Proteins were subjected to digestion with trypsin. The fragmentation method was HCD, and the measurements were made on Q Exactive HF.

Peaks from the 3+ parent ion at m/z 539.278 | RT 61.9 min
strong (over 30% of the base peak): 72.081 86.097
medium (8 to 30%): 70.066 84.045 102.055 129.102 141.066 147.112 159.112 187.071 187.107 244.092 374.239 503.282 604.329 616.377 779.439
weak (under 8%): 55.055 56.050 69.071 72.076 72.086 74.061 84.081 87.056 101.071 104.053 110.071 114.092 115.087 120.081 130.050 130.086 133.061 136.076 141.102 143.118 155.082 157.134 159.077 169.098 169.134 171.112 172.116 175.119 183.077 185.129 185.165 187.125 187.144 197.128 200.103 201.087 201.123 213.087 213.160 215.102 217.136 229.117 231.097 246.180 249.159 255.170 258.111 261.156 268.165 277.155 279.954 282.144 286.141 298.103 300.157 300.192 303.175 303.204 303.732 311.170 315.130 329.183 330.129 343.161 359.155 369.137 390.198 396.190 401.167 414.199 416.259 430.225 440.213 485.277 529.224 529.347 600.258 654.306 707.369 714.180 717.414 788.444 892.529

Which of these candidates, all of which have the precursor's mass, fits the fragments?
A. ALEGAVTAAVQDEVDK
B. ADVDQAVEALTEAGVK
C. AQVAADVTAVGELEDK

Choose B, ADVDQAVEALTEAGVK. Number of matched b and y ions: 3 for A, 14 for B and 3 for C.

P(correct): 0.99
Fragment matches:
immonium V	72.081
immonium L/I	86.097
internal DV-CO	187.107
y6+	604.329
immonium E	102.055
y4+	374.239
y1+	147.112
immonium E-H2O	84.045
b2+	187.071
y5+	503.282
internal DQ	244.092
y1-H2O+	129.102
internal DQA	315.130
b6+	600.258
y7+	717.414
immonium K-NH3	84.081
internal AL-CO	157.134
a2+	159.077
y1++	74.061
b5+	529.224
y3+	303.204
y1-NH3+	130.086
internal VDQA	414.199
internal DV	215.102
internal AV-CO	143.118
immonium Q	101.071
y8+	788.444
internal QA	200.103
internal VDQ	343.161
internal VE	229.117
internal EA	201.087
internal TE	231.097
internal TEAG	359.155
b3+	286.141
internal VE-CO	201.123
internal AVE	300.157
b4+	401.167
internal AV	171.112
internal AL	185.129
internal TE-H2O	213.087
y2+	246.180
internal EA-H2O	183.077
internal DVD	330.129
y5-H2O+	485.277
internal AVE-H2O	282.144